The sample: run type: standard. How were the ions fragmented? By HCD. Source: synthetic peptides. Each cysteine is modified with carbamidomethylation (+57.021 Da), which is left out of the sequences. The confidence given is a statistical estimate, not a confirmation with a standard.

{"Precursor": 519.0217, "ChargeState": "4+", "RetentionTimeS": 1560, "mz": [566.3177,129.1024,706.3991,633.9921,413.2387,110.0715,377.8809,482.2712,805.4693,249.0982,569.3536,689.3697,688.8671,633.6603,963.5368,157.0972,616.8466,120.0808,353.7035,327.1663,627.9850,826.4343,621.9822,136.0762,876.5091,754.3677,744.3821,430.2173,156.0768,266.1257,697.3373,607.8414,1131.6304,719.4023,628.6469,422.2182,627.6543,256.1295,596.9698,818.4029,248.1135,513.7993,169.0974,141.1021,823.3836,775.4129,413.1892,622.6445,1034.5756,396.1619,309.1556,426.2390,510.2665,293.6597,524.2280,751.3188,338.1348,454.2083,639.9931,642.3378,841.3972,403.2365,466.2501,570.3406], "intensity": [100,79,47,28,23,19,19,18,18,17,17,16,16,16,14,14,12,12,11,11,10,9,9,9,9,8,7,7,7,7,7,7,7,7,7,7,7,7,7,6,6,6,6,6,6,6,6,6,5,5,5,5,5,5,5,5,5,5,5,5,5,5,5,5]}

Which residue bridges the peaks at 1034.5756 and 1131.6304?
Gap 97.0548: proline (P), residue mass 97.0528.

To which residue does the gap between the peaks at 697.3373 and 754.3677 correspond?
Gap of 57.0304 observed, consistent with residue mass 57.0215 for glycine (G).

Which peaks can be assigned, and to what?
y4 (413.2387); y6 +HR (706.3991); y6 2+ (353.7035); y7 +V (805.4693); y7 2+ (403.2365); y8 +A (876.5091); y9 +S (963.5368); y9 2+ (482.2712); y10 +A (1034.5756); y11 +P (1131.6304); y11 2+ (566.3177); y11 3+ (377.8809); y12 2+ +T (616.8466); y14 2+ +GS (688.8671); y16 2+ +FQ (826.4343); y17 3+ +H (596.9698); b2 +GV (157.0972); b4 +QH (422.2182); b6 +FQ (697.3373); b7 +G (754.3677); b8 +S (841.3972); y6-NH3 (689.3697); y12-H2O 2+ (607.8414); y15-NH3 2+ (744.3821); b8-H2O (823.3836); a2 (129.1024); internal PA-CO (141.1021); internal PA (169.0974); internal PAS (256.1295); internal QH (266.1257); internal PASA (327.1663); imm. H (110.0715); imm. F (120.0808)

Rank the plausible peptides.
#1 GVQHFQGSTPASAVHRPPLS | almost certain, 99%

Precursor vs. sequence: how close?
The theoretical m/z is 519.0211, which gives an error of +1.2 ppm.

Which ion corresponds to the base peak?
The ion observed at m/z 566.3177 is y11 2+. It represents the last 11 residues (PASAVHRPPLS), charge 2+.

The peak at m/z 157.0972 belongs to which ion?
The peak at m/z 157.0972 is b2: the first 2 residues (GV), charge 1+.

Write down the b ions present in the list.
b2, b4, b6, b7 and b8.